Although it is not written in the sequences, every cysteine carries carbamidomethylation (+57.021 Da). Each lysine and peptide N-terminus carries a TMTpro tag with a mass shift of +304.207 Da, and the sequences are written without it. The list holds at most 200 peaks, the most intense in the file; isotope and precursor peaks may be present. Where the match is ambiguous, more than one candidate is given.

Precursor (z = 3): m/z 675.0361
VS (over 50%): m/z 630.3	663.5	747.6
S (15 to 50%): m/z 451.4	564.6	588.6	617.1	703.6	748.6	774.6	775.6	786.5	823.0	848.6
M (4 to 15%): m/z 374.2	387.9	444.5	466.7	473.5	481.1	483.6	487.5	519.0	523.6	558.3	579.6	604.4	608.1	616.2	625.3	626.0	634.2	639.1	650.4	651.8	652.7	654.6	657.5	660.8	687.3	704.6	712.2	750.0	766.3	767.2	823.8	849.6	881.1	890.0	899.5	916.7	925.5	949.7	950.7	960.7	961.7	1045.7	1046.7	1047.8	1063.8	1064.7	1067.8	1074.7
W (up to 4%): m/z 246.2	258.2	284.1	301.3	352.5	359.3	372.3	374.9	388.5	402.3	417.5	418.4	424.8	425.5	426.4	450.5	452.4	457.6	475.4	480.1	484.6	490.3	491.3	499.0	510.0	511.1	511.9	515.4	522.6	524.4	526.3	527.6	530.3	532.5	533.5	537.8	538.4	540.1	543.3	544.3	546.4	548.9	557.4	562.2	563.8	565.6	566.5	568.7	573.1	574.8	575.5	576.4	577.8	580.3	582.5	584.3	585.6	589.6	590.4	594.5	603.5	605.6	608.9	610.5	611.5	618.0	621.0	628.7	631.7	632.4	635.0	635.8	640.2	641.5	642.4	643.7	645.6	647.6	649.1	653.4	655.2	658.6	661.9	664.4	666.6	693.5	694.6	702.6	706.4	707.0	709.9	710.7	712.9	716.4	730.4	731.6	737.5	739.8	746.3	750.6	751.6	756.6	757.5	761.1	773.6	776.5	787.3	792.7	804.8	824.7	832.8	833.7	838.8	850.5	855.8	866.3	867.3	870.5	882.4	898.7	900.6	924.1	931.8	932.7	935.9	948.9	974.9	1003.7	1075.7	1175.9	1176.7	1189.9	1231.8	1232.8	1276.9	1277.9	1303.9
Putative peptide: IDAVAWNTTPYQLAR [99%]
PTMs: only the fixed ones
Elemental formula: C86[13C]7H144N22[15N]2O26
Calculated monoisotopic mass: 2022.0859 Da
Precursor error: +0.3 ppm
Cleavages seen: 11 of 14
Source protein: Threonine--tRNA ligase, mitochondrial (TARS2, Q9BW92)
Species: Homo sapiens
Measured neutral mass: 2022.086 Da
Order not fixed by the main ion series: I1-A3, L13-A14
Peaks accounted for: 359.3 is y3+, 475.4 is y8++, 481.1 is b6++, 487.5 is y4+, 523.6 is y9-H2O++, 579.6 is b8-H2O++, 588.6 is b8++, 604.4 is b3+, 605.6 is b3+ M+1, 630.3 is b9-H2O++, 639.1 is b9++, 650.4 is y5+, 703.6 is b4+, 704.6 is b4+ M+1, 747.6 is y6+, 748.6 is y6+ M+1, 774.6 is b5+, 775.6 is b5+ M+1, 848.6 is y7+, 849.6 is y7+ M+1, 925.5 is b14++, 949.7 is y8+, 960.7 is b6+, 1046.7 is y9-NH3+ or a7+, 1063.8 is y9+, 1074.7 is b7+, 1075.7 is b7+ M+1

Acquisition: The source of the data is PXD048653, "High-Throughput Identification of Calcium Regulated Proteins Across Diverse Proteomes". The origin of the sample is Homo sapiens. Enzymatic digestion was performed using trypsin. Run on Orbitrap Eclipse, fragmented with CID. MS2 resolution: low (0.5 m/z tolerance).